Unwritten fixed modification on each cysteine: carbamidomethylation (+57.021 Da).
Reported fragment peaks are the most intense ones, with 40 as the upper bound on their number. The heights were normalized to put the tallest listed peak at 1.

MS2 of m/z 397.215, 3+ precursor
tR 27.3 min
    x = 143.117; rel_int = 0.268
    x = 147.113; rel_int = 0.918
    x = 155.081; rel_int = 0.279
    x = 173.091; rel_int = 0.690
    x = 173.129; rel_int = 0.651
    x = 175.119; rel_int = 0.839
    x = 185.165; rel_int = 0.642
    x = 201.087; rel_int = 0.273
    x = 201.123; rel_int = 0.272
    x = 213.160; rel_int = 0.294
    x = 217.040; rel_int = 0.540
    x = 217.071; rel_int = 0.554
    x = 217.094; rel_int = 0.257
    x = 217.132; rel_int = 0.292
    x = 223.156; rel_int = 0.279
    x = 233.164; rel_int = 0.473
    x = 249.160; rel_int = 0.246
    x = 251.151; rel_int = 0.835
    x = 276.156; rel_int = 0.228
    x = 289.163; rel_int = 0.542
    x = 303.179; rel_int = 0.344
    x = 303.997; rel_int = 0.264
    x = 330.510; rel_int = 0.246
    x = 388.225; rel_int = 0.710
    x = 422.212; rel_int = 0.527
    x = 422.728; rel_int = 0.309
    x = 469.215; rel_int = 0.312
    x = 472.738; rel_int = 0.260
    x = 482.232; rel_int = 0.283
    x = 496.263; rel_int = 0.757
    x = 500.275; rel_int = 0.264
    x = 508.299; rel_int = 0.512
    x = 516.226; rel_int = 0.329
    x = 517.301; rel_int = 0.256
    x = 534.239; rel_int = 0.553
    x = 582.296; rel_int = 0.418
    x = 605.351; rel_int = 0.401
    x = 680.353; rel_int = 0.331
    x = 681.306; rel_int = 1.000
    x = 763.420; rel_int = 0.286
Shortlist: {"LSPESAPPVHR": "99%"}
Formula: C52H84N16O16 | Calculated monoisotopic mass: 1188.6251 Da | Share of listed intensity explained: 20% | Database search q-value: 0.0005 | Protein: Smad nuclear interacting protein 1 (SNIP1, E1BNB3) | Position in protein: 35-45 | Observed mass: 1188.623 Da
Marked peaks: 175.12 = y1, 173.13 = a2, 508.30 = y4, 605.35 = y5, 303.18 = y5^2, 763.42 = y7, 201.12 = b2, 330.51 = y9^3

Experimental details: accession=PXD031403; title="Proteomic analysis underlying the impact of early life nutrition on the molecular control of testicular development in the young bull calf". The sample was prepared from Bos taurus. Testis tissue homogenized, digested with PreOmics iST kit; label-free DDA on Q Exactive HF-X with M-Class UPLC, C18 column, 85 min gradient. Sample conditions: material: testes parenchyma. enzyme=trypsin. Frag. method: HCD.